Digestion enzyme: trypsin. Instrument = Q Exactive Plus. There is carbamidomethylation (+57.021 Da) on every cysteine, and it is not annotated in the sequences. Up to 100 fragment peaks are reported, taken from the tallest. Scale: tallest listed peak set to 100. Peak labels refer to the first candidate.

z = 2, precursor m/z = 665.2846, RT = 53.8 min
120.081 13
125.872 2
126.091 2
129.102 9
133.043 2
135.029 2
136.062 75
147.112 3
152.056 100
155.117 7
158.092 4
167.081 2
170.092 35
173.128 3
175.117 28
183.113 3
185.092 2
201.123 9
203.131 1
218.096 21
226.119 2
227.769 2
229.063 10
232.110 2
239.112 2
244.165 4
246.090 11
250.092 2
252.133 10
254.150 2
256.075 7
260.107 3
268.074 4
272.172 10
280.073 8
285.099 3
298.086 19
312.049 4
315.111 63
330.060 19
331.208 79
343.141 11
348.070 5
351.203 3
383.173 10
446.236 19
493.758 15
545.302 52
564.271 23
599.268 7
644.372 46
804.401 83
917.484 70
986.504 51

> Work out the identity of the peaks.
804.401 y7, 331.208 y3, 917.484 y8, 315.111 b3-H3PO4, 545.302 y5, 986.504 y9-H3PO4, 644.372 y6, 175.117 y1, 218.096 a2, 446.236 y4, 493.758 y9-H3PO4(2+), 246.090 b2, 229.063 b2-NH3, 158.092 y1-NH3, 260.107 int CV, 232.110 int CV-CO, 133.043 C(cam) immonium

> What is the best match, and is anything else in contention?
NMS(+79.97)LCVVDGVR, 99%

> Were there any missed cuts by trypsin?
None present.

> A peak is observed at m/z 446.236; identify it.
m/z 446.236 is due to y4, that is, the last 4 residues (DGVR), charge 1+.

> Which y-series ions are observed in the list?
y1, y3, y4, y5, y6, y7 and y8.

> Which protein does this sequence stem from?
SH2B adapter protein 2 (SH2B2, O14492), residues 139 to 149.